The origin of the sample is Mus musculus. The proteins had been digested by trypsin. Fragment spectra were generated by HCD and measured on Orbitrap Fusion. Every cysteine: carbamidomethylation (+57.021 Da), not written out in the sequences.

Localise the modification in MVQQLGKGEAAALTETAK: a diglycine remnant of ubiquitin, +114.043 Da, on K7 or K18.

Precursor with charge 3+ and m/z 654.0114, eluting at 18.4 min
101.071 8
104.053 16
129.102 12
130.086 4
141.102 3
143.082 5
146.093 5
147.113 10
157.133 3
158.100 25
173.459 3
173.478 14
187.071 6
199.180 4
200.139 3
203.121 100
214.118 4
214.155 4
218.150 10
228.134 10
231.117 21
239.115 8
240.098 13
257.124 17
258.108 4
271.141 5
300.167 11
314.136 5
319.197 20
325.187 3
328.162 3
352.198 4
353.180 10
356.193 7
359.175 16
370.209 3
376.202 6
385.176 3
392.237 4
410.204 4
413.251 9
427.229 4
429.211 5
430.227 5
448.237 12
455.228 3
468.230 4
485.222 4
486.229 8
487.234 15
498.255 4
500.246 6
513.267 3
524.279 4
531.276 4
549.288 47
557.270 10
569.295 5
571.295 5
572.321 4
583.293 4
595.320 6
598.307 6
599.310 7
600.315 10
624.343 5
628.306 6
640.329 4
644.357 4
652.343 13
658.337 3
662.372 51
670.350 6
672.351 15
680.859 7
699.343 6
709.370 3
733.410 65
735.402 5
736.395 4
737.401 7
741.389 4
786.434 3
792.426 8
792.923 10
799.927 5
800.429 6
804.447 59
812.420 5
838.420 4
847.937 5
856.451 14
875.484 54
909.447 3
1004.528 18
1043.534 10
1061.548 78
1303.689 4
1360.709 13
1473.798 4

The modification is placed on K7, which gives MVQQLGK(+114.04)GEAAALTETAK. Evidence: y7 at 733.410, y8 at 804.447 and y11 at 1061.548. Fits K7. Does not fit K18.

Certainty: secure, 99%
Fragment annotation: 147.113 = y1 | 218.150 = y2 | 319.197 = y3 | 448.237 = y4 | 549.288 = y5 | 662.372 = y6 | 733.410 = y7 | 804.447 = y8 | 875.484 = y9 | 1004.528 = y10 | 1061.548 = y11 | 531.276 = y11++ | 1303.689 = y12 | 652.343 = y12++ | 1360.709 = y13 | 680.859 = y13++ | 1473.798 = y14 | 737.401 = y14++ | 231.117 = b2 | 359.175 = b3 | 487.234 = b4 | 600.315 = b5 | 129.102 = y1-H2O | 130.086 = y1-NH3 | 200.139 = y2-H2O | 430.227 = y4-H2O | 644.357 = y6-H2O | 786.434 = y8-H2O | 1043.534 = y11-H2O | 672.351 = y13-NH3++ | 792.426 = y15-H2O++ | 792.923 = y15-NH3++ | 856.451 = y16-H2O++ | 583.293 = b5-NH3 | 812.420 = b15-H2O++ | 203.121 = a2 | 572.321 = a5 | 143.082 = internal-AA | 187.071 = internal-GE | 214.118 = internal-AAA | 228.134 = internal-VQ | 240.098 = internal-GEA-H2O | 257.124 = internal-QQ | 258.108 = internal-GEA | 300.167 = internal-GK(+114.04) | 356.193 = internal-VQQ | 370.209 = internal-QQL | 413.251 = internal-LGK(+114.04) | 427.229 = internal-QQLG | 429.211 = internal-K(+114.04)GE | 486.229 = internal-GK(+114.04)GE | 500.246 = internal-K(+114.04)GEA | 101.071 = imm(Q) | 104.053 = imm(M)